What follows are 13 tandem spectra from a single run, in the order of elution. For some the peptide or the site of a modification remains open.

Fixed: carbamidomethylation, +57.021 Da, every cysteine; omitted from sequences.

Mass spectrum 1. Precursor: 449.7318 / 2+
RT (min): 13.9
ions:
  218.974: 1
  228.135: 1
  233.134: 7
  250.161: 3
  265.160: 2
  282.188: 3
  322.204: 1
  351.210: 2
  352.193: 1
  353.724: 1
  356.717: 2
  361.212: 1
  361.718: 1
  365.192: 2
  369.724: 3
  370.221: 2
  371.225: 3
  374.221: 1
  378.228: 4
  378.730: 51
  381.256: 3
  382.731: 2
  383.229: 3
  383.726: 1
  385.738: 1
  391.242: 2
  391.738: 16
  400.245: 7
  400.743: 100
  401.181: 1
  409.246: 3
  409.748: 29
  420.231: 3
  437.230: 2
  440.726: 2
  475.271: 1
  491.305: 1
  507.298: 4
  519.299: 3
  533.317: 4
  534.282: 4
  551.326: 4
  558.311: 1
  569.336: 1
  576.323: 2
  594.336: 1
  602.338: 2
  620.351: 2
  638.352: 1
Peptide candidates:
#1 SR[+6.0201]TS[+79.9663]VTR[+6.0201] (0.65)
#2 other (0.35)
Matched peaks:
* 233.134 = b2-17
* 250.161 = b2
* 265.160 = y2-17
* 282.188 = y2
* 351.210 = b3
* 381.256 = y3
* 400.743 = precursor-98^2+
* 420.231 = b4-98
* 440.726 = precursor-18^2+
* 519.299 = b5-98
* 551.326 = y5-98
* 620.351 = b6-98

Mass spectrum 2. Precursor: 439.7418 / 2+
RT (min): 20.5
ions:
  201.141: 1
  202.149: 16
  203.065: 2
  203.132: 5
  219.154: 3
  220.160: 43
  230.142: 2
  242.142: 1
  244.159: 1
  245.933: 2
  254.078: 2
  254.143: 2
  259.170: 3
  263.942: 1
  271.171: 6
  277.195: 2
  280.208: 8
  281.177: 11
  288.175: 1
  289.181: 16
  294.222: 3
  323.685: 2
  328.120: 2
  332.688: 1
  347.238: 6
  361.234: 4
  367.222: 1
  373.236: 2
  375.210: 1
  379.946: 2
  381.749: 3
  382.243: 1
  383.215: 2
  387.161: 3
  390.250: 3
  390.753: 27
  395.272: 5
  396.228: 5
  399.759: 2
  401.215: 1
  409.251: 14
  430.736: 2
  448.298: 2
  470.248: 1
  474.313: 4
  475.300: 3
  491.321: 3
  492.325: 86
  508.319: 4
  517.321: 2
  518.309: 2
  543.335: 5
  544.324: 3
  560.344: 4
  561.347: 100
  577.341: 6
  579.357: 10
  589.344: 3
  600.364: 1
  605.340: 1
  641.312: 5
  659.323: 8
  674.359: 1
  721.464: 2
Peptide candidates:
#1 SK[+4.0251]S[+79.9663]PTLR[+6.0201] (0.99)
Precursor error: +2.6 ppm
Taxon: Homo sapiens
Matched peaks:
* 202.149 = b2-18
* 203.132 = b2-17
* 220.160 = b2
* 277.195 = y2-17
* 281.177 = y5-98^2+
* 289.181 = b3-98
* 294.222 = y2
* 347.238 = y6-98^2+
* 387.161 = b3
* 390.753 = precursor-98^2+
* 395.272 = y3
* 396.228 = y6^2+
* 430.736 = precursor-18^2+
* 474.313 = y4-18
* 475.300 = y4-17
* 492.325 = y4
* 561.347 = y5-98
* 600.364 = b6-98
* 641.312 = y5-18
* 659.323 = y5

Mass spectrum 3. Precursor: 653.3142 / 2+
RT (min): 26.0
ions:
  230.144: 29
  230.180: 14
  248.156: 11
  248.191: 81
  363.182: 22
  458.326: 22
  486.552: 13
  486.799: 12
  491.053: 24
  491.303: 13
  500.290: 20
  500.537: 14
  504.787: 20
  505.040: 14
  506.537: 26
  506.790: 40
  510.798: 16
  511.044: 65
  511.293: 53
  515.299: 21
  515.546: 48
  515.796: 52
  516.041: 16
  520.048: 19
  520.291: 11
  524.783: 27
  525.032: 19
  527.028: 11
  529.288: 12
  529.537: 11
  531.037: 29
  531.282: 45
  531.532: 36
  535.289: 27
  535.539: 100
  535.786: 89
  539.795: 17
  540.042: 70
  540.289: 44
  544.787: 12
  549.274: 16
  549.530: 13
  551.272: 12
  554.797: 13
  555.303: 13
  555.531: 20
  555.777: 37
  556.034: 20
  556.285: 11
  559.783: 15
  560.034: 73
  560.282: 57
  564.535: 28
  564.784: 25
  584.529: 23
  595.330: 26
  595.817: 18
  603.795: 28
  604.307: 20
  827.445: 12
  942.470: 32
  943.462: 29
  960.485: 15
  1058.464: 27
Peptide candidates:
#1 DK[+4.0251]DS[+79.9663]GSSSPLPK[+4.0251] (0.20)
#2 DK[+4.0251]DSGSSS[+79.9663]PLPK[+4.0251] (0.10)
#3 DK[+4.0251]DSGS[+79.9663]SSPLPK[+4.0251] (0.05)
#4 other (0.65)
Matched peaks, taking the likeliest candidate:
* 230.144 = b2-18
* 230.180 = y2-18
* 248.156 = b2
* 248.191 = y2
* 363.182 = b3
* 458.326 = y4
* 943.462 = y9
* 960.485 = y10-98
* 1058.464 = y10

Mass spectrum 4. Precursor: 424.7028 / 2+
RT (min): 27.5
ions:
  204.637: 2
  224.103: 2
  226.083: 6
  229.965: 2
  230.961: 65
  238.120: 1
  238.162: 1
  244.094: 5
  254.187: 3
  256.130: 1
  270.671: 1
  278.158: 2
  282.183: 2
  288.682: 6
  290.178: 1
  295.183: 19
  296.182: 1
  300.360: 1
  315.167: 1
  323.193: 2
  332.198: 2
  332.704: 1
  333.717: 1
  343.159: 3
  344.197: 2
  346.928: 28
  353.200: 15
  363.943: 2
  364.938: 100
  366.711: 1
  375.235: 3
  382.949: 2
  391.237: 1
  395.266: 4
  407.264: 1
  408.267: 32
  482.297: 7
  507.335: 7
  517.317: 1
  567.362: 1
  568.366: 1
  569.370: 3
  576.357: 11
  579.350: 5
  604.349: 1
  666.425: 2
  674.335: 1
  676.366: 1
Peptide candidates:
#1 SSS[+79.9663]VLGGR[+6.0201] (0.98)
Precursor error: +1.7 ppm
Taxon: Homo sapiens
Matched peaks:
* 204.637 = y4^2+
* 238.162 = y2
* 244.094 = b3-98
* 278.158 = y3-17
* 288.682 = y6-98^2+
* 295.183 = y3
* 332.198 = y7-98^2+
* 343.159 = b4-98
* 391.237 = y4-17
* 408.267 = y4
* 507.335 = y5
* 576.357 = y6-98
* 674.335 = y6

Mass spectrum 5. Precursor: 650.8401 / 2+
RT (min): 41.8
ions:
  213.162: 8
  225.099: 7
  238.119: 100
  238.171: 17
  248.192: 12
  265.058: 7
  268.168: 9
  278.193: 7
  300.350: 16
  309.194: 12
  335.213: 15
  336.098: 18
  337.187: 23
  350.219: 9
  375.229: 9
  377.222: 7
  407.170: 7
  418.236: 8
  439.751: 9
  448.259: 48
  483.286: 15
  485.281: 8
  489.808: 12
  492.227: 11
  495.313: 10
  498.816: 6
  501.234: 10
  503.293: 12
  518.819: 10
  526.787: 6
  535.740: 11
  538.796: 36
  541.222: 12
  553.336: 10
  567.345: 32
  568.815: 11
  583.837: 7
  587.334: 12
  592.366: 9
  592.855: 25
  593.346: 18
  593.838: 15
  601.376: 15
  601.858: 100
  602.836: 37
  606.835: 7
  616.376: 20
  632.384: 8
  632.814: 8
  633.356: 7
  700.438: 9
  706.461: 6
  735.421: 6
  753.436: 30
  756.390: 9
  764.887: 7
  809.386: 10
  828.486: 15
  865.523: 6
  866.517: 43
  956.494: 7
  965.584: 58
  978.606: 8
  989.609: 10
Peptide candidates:
#1 S[+79.9663]PAVLHLQHSK[+4.0251] (0.99)
Precursor error: +1.4 ppm
Taxon: Homo sapiens
Matched peaks:
* 213.162 = int(VL)
* 225.099 = int(HS)
* 238.119 = b3-98
* 238.171 = y2
* 265.058 = b2
* 268.168 = int(PAV)
* 336.098 = b3
* 337.187 = b4-98
* 350.219 = int(VLH)
* 375.229 = y3
* 377.222 = y6^2+
* 485.281 = y4-18
* 503.293 = y4
* 518.819 = y9^2+
* 526.787 = b10-98^2+
* 567.345 = y10^2+
* 587.334 = b6-98
* 601.858 = precursor-98^2+
* 616.376 = y5
* 735.421 = y6-18
* 753.436 = y6
* 828.486 = b8-98
* 866.517 = y7
* 965.584 = y8

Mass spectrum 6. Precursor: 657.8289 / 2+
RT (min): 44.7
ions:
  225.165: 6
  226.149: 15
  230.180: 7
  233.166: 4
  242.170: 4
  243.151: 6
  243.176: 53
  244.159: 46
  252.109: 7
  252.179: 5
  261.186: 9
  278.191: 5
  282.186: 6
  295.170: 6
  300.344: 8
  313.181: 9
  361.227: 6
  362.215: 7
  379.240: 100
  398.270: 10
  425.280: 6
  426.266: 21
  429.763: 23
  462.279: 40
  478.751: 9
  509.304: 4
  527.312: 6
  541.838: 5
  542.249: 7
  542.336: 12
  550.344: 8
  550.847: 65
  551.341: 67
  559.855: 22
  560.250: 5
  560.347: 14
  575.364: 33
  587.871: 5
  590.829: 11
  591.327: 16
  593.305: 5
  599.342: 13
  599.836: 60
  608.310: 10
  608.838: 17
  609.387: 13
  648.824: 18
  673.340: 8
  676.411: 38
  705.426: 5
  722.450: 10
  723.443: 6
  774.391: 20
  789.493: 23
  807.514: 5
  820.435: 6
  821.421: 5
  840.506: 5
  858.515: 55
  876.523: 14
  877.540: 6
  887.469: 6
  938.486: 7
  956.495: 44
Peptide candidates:
#1 QK[+4.0251]S[+79.9663]LTLT[+79.9663]PTR[+6.0201] (0.99)
Precursor error: +3.2 ppm
Taxon: Homo sapiens
Matched peaks:
* 243.176 = b2-18
* 244.159 = b2-17
* 261.186 = b2
* 282.186 = y2
* 361.227 = y3-18
* 362.215 = y3-17
* 379.240 = y3
* 462.279 = y4-98
* 478.751 = y8-98^2+
* 542.249 = y4-18
* 560.250 = y4
* 575.364 = y5-98
* 608.838 = precursor-98^2+
* 648.824 = precursor-18^2+
* 673.340 = y5
* 676.411 = y6-98
* 774.391 = y6
* 789.493 = y7-98
* 887.469 = y7
* 956.495 = y8-98

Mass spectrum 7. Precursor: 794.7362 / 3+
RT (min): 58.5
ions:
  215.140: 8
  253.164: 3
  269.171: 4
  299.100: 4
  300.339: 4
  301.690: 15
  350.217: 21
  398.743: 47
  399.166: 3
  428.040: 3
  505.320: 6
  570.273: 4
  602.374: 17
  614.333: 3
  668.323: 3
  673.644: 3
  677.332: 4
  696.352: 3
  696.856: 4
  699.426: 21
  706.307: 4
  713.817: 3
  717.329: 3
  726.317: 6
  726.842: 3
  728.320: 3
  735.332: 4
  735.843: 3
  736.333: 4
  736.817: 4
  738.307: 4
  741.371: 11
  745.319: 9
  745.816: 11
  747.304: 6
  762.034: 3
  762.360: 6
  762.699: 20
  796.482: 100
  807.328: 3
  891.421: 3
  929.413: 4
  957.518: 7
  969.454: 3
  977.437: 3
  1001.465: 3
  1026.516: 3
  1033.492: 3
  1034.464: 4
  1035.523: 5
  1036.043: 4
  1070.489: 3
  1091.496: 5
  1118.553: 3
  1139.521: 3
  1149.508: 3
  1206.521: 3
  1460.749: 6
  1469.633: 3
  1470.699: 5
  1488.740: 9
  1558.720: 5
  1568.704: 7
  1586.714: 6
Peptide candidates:
#1 TLSS[+79.9663]PSNR[+6.0201]PSGETSVPPPPAVGR[+6.0201] (0.70)
#2 TLS[+79.9663]SPSNR[+6.0201]PSGETSVPPPPAVGR[+6.0201] (0.20)
Taxon: Homo sapiens
Matched peaks, taking the likeliest candidate:
* 215.140 = b2
* 253.164 = y5^2+
* 301.690 = y6^2+
* 350.217 = y7^2+
* 398.743 = y8^2+
* 505.320 = y5
* 602.374 = y6
* 699.426 = y7
* 796.482 = y8
* 929.413 = b8
* 957.518 = y19^2+
* 1469.633 = b14-18
* 1488.740 = b15-98
* 1558.720 = a15
* 1568.704 = b15-18
* 1586.714 = b15

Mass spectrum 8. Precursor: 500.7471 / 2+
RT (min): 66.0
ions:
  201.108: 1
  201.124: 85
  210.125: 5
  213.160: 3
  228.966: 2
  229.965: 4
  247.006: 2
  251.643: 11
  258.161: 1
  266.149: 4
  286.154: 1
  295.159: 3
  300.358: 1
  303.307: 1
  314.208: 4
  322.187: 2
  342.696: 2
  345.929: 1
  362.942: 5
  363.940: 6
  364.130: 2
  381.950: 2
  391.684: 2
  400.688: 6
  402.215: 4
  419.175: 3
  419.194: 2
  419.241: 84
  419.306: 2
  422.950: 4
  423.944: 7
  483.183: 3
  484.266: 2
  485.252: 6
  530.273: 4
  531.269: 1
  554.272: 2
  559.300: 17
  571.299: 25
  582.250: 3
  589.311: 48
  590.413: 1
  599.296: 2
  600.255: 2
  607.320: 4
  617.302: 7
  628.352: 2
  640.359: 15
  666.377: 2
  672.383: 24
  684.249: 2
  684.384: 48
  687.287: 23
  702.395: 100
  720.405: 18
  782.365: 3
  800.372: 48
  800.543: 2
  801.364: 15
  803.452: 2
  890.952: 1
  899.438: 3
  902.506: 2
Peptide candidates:
#1 TVLST[+79.9663]PFR (0.98)
Precursor error: +0.6 ppm
Taxon: Homo sapiens
Matched peaks:
* 201.124 = b2
* 213.160 = int(VL)
* 251.643 = y4-98^2+
* 295.159 = y5-98^2+
* 314.208 = b3
* 322.187 = y2
* 391.684 = y6-18^2+
* 400.688 = y6^2+
* 402.215 = y3-17
* 419.241 = y3
* 582.250 = b5
* 589.311 = y5-98
* 600.255 = y4
* 687.287 = y5
* 702.395 = y6-98
* 782.365 = y6-18
* 800.372 = y6
* 899.438 = y7

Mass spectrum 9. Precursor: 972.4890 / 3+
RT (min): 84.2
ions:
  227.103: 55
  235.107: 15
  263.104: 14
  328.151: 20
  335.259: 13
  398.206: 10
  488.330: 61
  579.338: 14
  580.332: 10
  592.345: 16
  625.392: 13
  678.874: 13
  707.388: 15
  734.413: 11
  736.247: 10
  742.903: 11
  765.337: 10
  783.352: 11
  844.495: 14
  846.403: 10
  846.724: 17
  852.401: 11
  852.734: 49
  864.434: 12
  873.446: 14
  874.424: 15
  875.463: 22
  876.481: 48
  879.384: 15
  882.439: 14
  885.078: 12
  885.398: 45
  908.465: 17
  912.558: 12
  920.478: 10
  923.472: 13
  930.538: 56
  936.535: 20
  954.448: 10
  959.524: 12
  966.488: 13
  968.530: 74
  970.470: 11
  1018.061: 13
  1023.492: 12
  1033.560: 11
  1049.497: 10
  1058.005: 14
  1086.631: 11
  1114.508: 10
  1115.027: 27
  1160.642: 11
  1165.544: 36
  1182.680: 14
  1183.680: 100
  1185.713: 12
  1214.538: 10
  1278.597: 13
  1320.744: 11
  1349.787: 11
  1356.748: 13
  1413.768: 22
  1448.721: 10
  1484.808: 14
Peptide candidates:
#1 TVQS[+79.9663]PNSSVPSPGLAGPVTM[+15.9949]TSVHPPIR[+6.0201] (0.65)
#2 T[+79.9663]VQSPNSSVPSPGLAGPVTM[+15.9949]TSVHPPIR[+6.0201] (0.15)
#3 TVQSPNS[+79.9663]SVPSPGLAGPVTM[+15.9949]TSVHPPIR[+6.0201] (0.05)
#4 other (0.15)
Taxon: Homo sapiens
Matched peaks, taking the likeliest candidate:
* 398.206 = b4-98
* 488.330 = y4
* 625.392 = y5
* 678.874 = y12^2+
* 707.388 = y13^2+
* 742.903 = y14^2+
* 876.481 = y17^2+
* 882.439 = b9-98
* 936.535 = y19-64^2+
* 959.524 = y19-18^2+
* 966.488 = precursor-18^3+
* 968.530 = y19^2+
* 1018.061 = y20^2+
* 1356.748 = y12
* 1413.768 = y13
* 1484.808 = y14

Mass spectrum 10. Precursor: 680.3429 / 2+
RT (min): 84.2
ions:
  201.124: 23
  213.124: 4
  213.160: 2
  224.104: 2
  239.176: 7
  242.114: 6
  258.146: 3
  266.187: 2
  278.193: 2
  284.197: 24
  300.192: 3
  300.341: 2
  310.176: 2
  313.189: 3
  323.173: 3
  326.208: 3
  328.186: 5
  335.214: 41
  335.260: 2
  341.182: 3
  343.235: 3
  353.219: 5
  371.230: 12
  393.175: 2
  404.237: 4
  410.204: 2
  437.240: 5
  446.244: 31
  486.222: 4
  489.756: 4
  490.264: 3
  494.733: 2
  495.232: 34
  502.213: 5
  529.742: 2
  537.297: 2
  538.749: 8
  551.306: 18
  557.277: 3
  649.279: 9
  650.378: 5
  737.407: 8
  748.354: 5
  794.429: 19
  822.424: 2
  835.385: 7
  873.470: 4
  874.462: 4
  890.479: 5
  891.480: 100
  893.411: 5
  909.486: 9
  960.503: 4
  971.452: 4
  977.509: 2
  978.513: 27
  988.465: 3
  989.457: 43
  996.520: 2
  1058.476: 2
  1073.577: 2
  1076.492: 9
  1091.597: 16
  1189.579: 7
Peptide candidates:
#1 AVLSPGSVFS[+79.9663]PGR[+6.0201] (0.99)
Precursor error: +1.6 ppm
Taxon: Homo sapiens
Matched peaks:
* 201.124 = int(LS)
* 213.160 = int(VL)
* 224.104 = int(SPG-18)
* 242.114 = int(SPG)
* 266.187 = b3-18
* 284.197 = b3
* 300.192 = int(VLS)
* 335.214 = y3
* 341.182 = int(PGSV)
* 343.235 = a4
* 353.219 = b4-18
* 371.230 = b4
* 404.237 = y4-98
* 446.244 = y9-98^2+
* 486.222 = y9-18^2+
* 489.756 = y10-98^2+
* 495.232 = y9^2+
* 502.213 = y4
* 529.742 = y10-18^2+
* 538.749 = y10^2+
* 551.306 = y5-98
* 649.279 = y5
* 650.378 = y6-98
* 737.407 = y7-98
* 748.354 = y6
* 794.429 = y8-98
* 835.385 = y7
* 891.480 = y9-98
* 971.452 = y9-18
* 978.513 = y10-98
* 989.457 = y9
* 1058.476 = y10-18
* 1076.492 = y10
* 1091.597 = y11-98
* 1189.579 = y11

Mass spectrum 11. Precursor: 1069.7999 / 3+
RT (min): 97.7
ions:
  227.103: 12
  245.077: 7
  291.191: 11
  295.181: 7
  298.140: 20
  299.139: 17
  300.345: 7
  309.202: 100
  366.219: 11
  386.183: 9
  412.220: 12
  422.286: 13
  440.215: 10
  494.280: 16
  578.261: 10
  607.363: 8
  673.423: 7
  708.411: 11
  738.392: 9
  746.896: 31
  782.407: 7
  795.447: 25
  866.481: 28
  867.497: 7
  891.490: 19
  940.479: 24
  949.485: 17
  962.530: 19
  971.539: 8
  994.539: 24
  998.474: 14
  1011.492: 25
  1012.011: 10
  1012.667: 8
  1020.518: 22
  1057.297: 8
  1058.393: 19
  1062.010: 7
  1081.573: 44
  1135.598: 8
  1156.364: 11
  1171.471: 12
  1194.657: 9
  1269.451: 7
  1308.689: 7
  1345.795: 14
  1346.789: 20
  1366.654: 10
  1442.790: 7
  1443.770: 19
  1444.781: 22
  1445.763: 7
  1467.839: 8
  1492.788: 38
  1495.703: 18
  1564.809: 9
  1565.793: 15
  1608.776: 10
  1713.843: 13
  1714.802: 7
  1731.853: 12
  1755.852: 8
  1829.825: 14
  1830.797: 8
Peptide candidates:
#1 S[+79.9663]GEDESQEDVLMDEAPSNLSQASTLQANR[+6.0201] (0.55)
#2 SGEDES[+79.9663]QEDVLMDEAPSNLSQASTLQANR[+6.0201] (0.40)
Taxon: Homo sapiens
Matched peaks, taking the likeliest candidate:
* 295.181 = y2
* 298.140 = int(EAP)
* 366.219 = y3
* 412.220 = int(PSNL)
* 494.280 = y4
* 607.363 = y5
* 708.411 = y6
* 746.896 = y14^2+
* 782.407 = y15^2+
* 795.447 = y7
* 866.481 = y8
* 994.539 = y9
* 1057.297 = b9
* 1058.393 = b10-98
* 1081.573 = y10
* 1156.364 = b10
* 1171.471 = b11-98
* 1194.657 = y11
* 1269.451 = b11
* 1308.689 = y12
* 1492.788 = y14

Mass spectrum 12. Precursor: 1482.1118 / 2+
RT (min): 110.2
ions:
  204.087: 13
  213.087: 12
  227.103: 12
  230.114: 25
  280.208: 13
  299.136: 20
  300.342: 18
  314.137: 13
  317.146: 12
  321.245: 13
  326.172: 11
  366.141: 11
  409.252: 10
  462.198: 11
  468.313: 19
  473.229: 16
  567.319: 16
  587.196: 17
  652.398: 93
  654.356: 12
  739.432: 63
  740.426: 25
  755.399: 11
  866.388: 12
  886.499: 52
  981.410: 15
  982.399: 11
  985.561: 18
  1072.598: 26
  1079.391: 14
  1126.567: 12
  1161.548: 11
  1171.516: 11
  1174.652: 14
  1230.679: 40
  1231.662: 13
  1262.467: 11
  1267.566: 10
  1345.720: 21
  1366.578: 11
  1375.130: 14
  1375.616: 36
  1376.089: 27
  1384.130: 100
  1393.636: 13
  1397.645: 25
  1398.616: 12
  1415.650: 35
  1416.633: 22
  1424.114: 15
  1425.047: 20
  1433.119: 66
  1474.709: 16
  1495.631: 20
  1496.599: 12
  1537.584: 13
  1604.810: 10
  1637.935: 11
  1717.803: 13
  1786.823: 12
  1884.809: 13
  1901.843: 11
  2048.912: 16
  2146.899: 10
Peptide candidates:
#1 S[+79.9663]EDDSAK[+4.0251]FDS[+79.9663]NEEDSASVFSPSFGLK[+4.0251] (0.60)
#2 SEDDS[+79.9663]AK[+4.0251]FDS[+79.9663]NEEDSASVFSPSFGLK[+4.0251] (0.35)
Taxon: Homo sapiens
Matched peaks, taking the likeliest candidate:
* 321.245 = y3
* 468.313 = y4
* 587.196 = b6-98
* 652.398 = y6
* 739.432 = y7
* 866.388 = b8-98
* 886.499 = y8
* 981.410 = b9-98
* 985.561 = y9
* 1072.598 = y10
* 1079.391 = b9
* 1126.567 = y21-98^2+
* 1230.679 = y12
* 1262.467 = b11-98
* 1267.566 = y23-18^2+
* 1345.720 = y13
* 1398.616 = y25^2+
* 1433.119 = precursor-98^2+
* 1474.709 = y14
* 1717.803 = y16
* 1786.823 = y17-98
* 1884.809 = y17
* 1901.843 = y18-98
* 2048.912 = y19-98
* 2146.899 = y19

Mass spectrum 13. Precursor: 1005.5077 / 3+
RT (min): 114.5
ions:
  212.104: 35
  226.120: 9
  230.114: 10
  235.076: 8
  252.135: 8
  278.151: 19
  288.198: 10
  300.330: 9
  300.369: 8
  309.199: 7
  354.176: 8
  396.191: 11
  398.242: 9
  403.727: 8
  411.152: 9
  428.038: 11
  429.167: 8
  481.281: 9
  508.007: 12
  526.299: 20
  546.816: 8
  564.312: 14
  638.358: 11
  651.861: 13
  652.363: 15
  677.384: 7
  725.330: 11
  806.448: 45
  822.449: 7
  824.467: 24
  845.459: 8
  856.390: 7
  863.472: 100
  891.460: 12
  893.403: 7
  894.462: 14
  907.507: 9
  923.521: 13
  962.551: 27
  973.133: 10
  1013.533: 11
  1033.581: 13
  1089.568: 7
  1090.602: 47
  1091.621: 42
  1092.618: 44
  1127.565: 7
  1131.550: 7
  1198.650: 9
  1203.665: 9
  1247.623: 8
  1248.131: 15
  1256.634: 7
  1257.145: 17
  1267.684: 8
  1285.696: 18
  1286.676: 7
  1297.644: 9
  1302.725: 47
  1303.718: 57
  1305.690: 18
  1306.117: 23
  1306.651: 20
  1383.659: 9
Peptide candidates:
#1 GLGGLQPAQS[+79.9663]PPLSPEDSLGAVGPASLEQR[+6.0201] (0.80)
#2 GLGGLQPAQSPPLSPEDS[+79.9663]LGAVGPASLEQR[+6.0201] (0.05)
Taxon: Homo sapiens
Matched peaks, taking the likeliest candidate:
* 226.120 = int(GPA)
* 309.199 = y2
* 398.242 = b5
* 403.727 = y7^2+
* 526.299 = b6
* 638.358 = y5
* 806.448 = y7
* 822.449 = b9
* 845.459 = y8-18
* 863.472 = y8
* 891.460 = b10-98
* 962.551 = y9
* 1013.533 = y20^2+
* 1033.581 = y10
* 1090.602 = y11
* 1198.650 = b13-98
* 1203.665 = y12
* 1285.696 = b14-98
* 1383.659 = b14

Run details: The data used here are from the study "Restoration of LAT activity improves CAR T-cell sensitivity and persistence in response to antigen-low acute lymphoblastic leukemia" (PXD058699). The biological material was derived from Homo sapiens. Conditions of this sample: strain: Jurkat (CD22BBz CAR clone) co-incubated with NALM6; material: cells; time: 15 min co-incubation; extract: phosphopeptides (TiO2 and Fe-NTA enrichment); fraction: high pH fraction 11. Cleavage enzyme: trypsin. MS/MS on Q Exactive HF-X, fragmentation by HCD.